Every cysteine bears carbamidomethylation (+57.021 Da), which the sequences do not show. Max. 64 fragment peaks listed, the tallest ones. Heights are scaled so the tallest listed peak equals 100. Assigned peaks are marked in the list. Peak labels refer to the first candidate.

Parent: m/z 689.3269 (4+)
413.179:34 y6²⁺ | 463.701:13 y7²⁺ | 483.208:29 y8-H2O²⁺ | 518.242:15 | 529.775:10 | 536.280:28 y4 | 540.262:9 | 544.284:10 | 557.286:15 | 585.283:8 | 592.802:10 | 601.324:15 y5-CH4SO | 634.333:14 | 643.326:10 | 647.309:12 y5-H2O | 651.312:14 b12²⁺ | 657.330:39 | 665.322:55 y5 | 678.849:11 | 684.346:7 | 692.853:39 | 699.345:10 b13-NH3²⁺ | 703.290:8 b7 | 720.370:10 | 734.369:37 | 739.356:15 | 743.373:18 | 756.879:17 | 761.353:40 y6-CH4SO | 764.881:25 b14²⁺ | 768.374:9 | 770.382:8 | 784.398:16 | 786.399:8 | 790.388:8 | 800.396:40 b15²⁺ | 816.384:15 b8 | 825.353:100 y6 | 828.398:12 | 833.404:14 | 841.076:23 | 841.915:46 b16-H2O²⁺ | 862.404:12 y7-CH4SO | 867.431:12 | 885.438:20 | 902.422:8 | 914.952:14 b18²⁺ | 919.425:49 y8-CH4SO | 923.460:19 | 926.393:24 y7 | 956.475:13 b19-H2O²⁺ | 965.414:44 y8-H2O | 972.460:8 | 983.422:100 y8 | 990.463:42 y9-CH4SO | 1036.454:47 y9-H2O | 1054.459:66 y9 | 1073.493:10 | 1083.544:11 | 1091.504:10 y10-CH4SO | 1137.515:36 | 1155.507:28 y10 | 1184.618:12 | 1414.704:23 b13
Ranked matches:
1) SQAETGEIKGHYLNATAGTCEEM(+15.99)IK 0.50
2) SQAETGEIKGHYLNATAGTCEEM(+15.99)LK 0.50
The sequence fits with Ile and with Leu.
Neutral mass: 2753.278 Da

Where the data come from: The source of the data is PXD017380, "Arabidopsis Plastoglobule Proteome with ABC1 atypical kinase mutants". Biological source: Arabidopsis thaliana. The sample: strain: Col-0; time: 2.5 weeks growth; medium: soil, 16 hour photoperiod. The digestion used trypsin. Source instrument: Q Exactive.